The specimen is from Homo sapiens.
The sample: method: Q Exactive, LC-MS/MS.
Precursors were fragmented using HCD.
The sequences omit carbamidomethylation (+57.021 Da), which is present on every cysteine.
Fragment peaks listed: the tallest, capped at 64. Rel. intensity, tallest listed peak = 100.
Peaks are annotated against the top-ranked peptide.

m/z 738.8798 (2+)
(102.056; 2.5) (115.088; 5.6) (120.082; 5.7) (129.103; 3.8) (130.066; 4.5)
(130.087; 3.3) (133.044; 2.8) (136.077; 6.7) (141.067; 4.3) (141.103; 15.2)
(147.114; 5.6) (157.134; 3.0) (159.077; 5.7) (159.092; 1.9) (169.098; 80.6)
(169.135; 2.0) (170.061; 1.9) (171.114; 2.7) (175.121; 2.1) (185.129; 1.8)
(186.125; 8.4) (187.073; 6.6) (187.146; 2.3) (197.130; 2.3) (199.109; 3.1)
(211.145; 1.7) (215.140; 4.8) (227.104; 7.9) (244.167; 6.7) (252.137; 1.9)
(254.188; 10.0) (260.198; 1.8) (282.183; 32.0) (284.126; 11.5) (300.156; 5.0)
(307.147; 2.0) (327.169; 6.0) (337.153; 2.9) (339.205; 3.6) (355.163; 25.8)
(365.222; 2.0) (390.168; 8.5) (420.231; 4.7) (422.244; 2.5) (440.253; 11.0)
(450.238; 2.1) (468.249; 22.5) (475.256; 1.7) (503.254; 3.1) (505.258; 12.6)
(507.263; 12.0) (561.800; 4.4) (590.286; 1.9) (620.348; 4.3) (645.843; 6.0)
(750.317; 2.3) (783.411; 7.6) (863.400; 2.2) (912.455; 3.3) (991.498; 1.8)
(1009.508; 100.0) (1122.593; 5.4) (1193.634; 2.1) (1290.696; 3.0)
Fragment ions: 147.114: y1 +K | 260.198: y2 +L | 420.231: y3 +C | 507.263: y4 +S | 620.348: y5 +I | 783.411: y6 +Y | 912.455: y7 +E | 1009.508: y8 +P | 505.258: y8²⁺ | 1122.593: y9 +I | 561.800: y9²⁺ | 1193.634: y10 +A | 1290.696: y11 +P | 645.843: y11²⁺ | 187.073: b2 +GE | 284.126: b3 +P | 355.163: b4 +A | 468.249: b5 +I | 129.103: y1-H2O | 130.087: y1-NH3 | 991.498: y8-H2O | 337.153: b4-H2O | 450.238: b5-H2O | 159.077: a2 | 327.169: a4 | 440.253: a5 | 141.103: int. PA-CO | 157.134: int. AI-CO | 169.098: int. PA | 185.129: int. AI | 199.109: int. EP-CO | 211.145: int. IP | 227.104: int. EP | 282.183: int. PAI | 390.168: int. PEY | 503.254: int. IPEY | 590.286: int. PEYIS | 750.317: int. PEYISC | 102.056: imm. E | 133.044: imm. C(cam) | 136.077: imm. Y
Putative peptide: GEPAIPEYISCLK
Reliability: 99%
Formula: C66H105N15O21S; Calculated monoisotopic mass: 1475.7330 Da; Share of listed intensity explained: 84%; From protein: Endoribonuclease LACTB2 (LACTB2, Q53H82); Location: 48-60; Taxon: Homo sapiens; Stretches of unproven order: G1-E2